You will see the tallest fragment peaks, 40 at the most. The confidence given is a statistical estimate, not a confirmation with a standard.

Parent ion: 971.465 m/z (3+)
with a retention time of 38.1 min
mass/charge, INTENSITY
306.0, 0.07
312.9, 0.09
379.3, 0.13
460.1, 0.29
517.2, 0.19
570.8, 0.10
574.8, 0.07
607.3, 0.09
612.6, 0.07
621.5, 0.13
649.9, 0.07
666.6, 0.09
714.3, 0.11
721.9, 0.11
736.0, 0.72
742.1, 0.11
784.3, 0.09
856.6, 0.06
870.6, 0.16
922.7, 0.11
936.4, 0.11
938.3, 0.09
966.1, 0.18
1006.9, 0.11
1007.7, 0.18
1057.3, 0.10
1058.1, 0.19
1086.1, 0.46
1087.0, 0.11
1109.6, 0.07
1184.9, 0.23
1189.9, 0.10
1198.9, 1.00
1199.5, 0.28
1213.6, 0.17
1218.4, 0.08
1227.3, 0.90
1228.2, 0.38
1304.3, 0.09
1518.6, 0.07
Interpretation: RSRVEEPGGTATTQPTAMAATGPQGPGTGE [highly likely]
Modifications: none; Formula: C118H194N38O46S; Calculated monoisotopic mass: 2911.3730 Da; Bonds covered: 14 of 29; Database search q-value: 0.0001; Protein match: Forkhead box protein K1 (Foxk1, P42128); Protein positions: 690-719; Organism: Mus musculus; Precursor neutral mass: 2911.373 Da; Stretches of unproven order: R1-E6, P7-A11, T13-Q14, T16-A17, P23-Q24, P26-G27, T28-G29
Identified fragments: 1198.9 (b24^2), 1227.3 (b25^2), 736.0 (b14^2), 1086.1 (b22^2), 460.1 (y5), 517.2 (y6), 1213.6 (a12), 870.6 (b17^2), 379.3 (b6^2), 621.5 (b12^2), 1006.9 (b20^2), 922.7 (b29^3), 742.1 (y8), 936.4 (b18^2), 1057.3 (b21^2), 570.8 (b11^2), 1189.9 (b24-H2O^2 or b24-NH3^2), 784.3 (b15^2), 1304.3 (b27^2), 1218.4 (b25-H2O^2 or b25-NH3^2), 306.0 (y3)

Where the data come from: The sample derives from Mus musculus. Sample conditions: strain: Swiss; material: brain synaptic membrane fraction; time: postnatal day 15. Digestion was done with trypsin. Acquired on Orbitrap Fusion with HCD. The fragment scans are low resolution (about ±0.5 m/z).